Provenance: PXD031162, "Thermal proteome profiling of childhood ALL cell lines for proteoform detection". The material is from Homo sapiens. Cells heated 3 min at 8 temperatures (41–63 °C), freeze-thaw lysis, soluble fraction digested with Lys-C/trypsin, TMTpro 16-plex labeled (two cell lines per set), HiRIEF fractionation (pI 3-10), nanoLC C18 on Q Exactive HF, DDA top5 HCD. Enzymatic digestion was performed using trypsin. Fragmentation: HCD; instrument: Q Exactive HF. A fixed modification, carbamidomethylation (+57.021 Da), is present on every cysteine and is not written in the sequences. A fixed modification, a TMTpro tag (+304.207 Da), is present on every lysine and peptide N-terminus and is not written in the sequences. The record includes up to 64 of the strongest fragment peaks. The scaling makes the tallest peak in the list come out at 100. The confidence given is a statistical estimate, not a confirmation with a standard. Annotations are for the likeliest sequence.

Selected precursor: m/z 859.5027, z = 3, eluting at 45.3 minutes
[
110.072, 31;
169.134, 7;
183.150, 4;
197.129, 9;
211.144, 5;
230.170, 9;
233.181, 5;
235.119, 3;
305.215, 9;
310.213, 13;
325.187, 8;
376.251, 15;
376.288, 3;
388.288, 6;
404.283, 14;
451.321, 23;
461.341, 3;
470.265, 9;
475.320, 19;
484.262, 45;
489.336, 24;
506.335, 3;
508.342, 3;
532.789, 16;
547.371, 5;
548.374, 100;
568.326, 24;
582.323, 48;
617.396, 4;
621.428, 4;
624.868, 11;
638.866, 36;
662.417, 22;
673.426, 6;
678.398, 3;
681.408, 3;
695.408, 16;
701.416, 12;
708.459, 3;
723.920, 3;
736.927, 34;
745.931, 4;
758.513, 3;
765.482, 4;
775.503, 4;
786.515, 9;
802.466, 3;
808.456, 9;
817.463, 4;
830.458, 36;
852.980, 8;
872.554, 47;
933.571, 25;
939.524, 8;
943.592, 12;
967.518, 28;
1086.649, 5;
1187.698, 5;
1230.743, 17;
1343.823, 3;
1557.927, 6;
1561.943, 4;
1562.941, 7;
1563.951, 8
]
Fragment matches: 451.321 is y1, 548.374 is y2, 662.417 is y3, 775.503 is y4, 872.554 is y5, 943.592 is y6, 1086.649 is y7, 1187.698 is y8, 404.283 is b1, 475.320 is b2, 701.416 is b4, 830.458 is b5, 967.518 is b6, 484.262 is b6^2+, 532.789 is b7^2+, 582.323 is b8^2+, 638.866 is b9^2+, 695.408 is b10^2+, 745.931 is b11^2+, 817.463 is b12^2+, 852.980 is b13^2+, 736.927 is b11-H2O^2+, 808.456 is b12-H2O^2+, 376.288 is a1, 673.426 is a4, 802.466 is a5, 939.524 is a6, 169.134 is int PV-CO, 183.150 is int PL-CO, 197.129 is int PV, 211.144 is int PL, 235.119 is int HP, 310.213 is int PVL, 325.187 is int PLN, 110.072 is H immonium, 305.215 is cleaved tag
Shortlist:
* VAPEEHPVLLTE(me)APLNPK (90%)
Modifications: methylation on E12 | Formula: C106[13C]14H196N24[15N]4O33 | Matched intensity: 75% | Bond coverage: 16 of 17 | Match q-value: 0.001 | Residues the ladder does not order: P3-E4